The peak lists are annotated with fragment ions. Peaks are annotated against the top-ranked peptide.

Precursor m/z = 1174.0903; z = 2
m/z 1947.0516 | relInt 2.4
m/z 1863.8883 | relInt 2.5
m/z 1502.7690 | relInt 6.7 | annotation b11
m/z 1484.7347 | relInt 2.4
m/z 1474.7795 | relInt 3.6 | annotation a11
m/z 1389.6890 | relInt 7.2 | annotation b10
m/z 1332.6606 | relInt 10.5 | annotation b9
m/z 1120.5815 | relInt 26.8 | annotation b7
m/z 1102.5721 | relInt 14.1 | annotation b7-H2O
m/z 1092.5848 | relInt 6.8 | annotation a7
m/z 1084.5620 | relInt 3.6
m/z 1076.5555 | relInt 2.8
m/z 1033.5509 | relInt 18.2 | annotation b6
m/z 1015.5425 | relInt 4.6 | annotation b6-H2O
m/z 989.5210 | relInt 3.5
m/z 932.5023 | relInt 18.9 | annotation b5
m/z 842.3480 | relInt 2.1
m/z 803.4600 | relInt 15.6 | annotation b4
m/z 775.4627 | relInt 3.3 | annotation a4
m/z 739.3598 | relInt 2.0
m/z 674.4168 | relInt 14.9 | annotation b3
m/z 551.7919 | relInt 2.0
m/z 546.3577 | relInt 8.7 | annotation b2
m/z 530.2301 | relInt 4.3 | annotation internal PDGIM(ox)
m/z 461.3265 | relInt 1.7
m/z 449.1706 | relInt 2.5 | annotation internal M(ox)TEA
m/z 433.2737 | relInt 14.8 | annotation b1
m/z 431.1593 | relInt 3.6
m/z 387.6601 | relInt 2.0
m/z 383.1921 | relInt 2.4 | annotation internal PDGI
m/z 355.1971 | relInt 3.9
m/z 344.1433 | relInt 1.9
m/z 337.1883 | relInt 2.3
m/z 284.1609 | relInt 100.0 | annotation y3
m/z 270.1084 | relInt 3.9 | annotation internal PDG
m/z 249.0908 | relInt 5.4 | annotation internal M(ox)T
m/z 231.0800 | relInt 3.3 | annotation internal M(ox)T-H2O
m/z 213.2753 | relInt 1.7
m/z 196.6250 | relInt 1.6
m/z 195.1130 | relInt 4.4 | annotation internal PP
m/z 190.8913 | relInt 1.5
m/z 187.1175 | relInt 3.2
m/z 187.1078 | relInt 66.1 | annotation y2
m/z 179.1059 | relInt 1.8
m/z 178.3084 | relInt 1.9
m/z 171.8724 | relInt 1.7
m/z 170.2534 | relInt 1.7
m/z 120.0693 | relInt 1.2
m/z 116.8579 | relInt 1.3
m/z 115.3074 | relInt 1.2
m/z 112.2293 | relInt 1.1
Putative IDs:
  (tmtpro)-QLQEETSPDGIM(ox)TEALPPA	secure, 98%
Theoretical neutral mass: 2346.1585 Da
Explained intensity: 86%
From protein: NADH dehydrogenase [ubiquinone] 1 beta subcomplex subunit 9 (Ndufb9, Q9CQJ8)
Specificity: one end was not made by the enzyme
Order taken from the database: P8-D9, M12-L16, P18-A19

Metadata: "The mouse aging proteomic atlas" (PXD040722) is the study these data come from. Origin (species): Mus musculus. The sample: strain: C57BL/6J; genotype: wild type; mixed in run: ages 6, 15, 24 and 30 months. Enzyme used for proteolysis: trypsin. Instrument: Orbitrap Fusion Lumos.